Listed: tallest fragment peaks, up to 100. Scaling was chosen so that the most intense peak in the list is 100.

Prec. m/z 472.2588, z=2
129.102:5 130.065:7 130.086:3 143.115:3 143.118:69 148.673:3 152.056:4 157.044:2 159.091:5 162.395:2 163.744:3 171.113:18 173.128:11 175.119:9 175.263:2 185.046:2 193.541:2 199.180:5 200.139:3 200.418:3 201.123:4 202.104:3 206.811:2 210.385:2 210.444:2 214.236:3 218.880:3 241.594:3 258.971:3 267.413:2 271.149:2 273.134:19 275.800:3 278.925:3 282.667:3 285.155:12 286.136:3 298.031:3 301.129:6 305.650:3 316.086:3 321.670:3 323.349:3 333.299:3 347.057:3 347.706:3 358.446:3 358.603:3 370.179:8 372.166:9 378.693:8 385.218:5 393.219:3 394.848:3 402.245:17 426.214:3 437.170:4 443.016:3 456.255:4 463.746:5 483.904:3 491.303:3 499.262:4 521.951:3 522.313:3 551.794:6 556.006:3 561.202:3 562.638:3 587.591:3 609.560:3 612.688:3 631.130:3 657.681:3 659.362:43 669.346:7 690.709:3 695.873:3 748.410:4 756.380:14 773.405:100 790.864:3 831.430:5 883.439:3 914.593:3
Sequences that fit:
1. AVNWANLR - 0.85
Elemental formula: C42H66N14O11
Theoretical neutral mass: 942.5035 Da
Precursor mass error: -0.5 ppm
Matched intensity: 61%
Bond coverage: 4 of 7
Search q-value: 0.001
Neutral mass: 942.503 Da
Order not shown by the fragments: A1-V2, W4-A5, N6-L7
Fragment matches:
ion	m/z
y6	773.405
a2	143.118
y5	659.362
internal-NW-CO	273.134
b2	171.113
y3	402.245
y6-NH3	756.380
b3	285.155
internal-NWA	372.166
y1	175.119
y6-NH3^2	378.693
internal-NW	301.129
Imm-W	159.091
p-NH3^2	463.746
y3-NH3	385.218
y4-NH3	456.255
y5-NH3^2	321.670

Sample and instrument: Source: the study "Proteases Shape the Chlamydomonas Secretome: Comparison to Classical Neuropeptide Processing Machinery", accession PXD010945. Taxonomy: Chlamydomonas reinhardtii. The sample: material: soluble secretome of mating gametes; extract: SDS-PAGE gel slice, tryptic digest. Digestion: trypsin. Spectra from Orbitrap Fusion.